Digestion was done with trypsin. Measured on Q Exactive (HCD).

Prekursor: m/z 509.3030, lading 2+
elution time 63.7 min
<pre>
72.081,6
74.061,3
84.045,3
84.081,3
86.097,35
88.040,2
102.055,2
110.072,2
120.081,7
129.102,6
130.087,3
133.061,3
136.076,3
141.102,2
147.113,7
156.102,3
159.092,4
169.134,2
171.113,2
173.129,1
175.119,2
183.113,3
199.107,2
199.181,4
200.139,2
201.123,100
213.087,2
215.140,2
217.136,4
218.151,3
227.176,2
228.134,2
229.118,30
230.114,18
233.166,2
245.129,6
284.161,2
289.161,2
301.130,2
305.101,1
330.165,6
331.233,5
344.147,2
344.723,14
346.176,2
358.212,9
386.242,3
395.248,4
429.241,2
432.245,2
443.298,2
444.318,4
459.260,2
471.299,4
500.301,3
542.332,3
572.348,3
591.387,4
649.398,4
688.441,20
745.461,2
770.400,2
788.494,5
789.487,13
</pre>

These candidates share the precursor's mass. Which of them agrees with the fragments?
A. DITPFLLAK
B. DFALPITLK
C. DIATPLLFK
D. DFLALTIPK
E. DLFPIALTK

DITPFLLAK, candidate A.

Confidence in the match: 99%
Assignments:
74.061: imm. T
84.081: imm. K-NH3
86.097: imm. L/I
88.040: a1
120.081: imm. F
129.102: y1-H2O
130.087: y1-NH3
147.113: y1
171.113: internal TP-CO
199.107: internal TP
199.181: internal LL-CO
200.139: y2-H2O
201.123: a2
215.140: internal IT
217.136: internal PF-CO
218.151: y2
227.176: internal LL
229.118: b2
245.129: internal PF
330.165: b3
331.233: y3
344.723: y6²⁺
346.176: internal TPF
358.212: internal PFL
386.242: y7-H2O²⁺
395.248: y7²⁺
444.318: y4
459.260: internal ITPF
471.299: internal PFLL
500.301: parent-H2O²⁺
542.332: internal PFLLA
591.387: y5
688.441: y6
789.487: y7